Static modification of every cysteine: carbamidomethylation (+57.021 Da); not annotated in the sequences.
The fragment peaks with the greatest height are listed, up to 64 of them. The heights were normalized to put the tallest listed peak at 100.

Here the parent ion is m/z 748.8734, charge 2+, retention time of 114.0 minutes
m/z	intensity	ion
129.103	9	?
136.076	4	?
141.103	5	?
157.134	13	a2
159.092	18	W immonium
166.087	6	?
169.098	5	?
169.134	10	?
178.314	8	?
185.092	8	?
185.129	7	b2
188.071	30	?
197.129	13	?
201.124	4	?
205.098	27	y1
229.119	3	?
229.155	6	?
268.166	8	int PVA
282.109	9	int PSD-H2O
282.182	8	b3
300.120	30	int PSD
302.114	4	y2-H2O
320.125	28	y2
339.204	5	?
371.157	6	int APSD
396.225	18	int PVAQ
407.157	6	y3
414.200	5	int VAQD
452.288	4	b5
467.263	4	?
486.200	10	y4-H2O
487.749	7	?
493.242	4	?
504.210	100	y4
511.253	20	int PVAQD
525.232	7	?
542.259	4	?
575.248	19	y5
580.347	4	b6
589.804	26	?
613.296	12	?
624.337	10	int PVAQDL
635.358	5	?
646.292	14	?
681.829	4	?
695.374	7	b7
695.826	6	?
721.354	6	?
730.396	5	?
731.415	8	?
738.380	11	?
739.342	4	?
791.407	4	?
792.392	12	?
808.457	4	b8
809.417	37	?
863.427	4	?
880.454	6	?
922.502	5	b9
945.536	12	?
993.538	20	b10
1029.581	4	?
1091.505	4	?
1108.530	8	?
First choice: AIPVAQDLNAPSDW
Estimated probability: 0.99
Modified residues: none | Chemical formula: C67H101N17O22 | Error: +1.0 ppm | Explained intensity: 54% | Bonds covered: 11 of 13 | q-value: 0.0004 | Protein's organism: Homo sapiens | Cleavage: one end was not made by the enzyme

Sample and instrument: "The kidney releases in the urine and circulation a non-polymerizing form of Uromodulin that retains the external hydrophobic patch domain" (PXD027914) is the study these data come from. The sample derives from Homo sapiens. Sample details: method: Orbitrap Fusion Lumos, chymotrypsin digest, EThcD. Peptides were produced with chymotrypsin as the protease. Spectra were acquired by HCD fragmentation.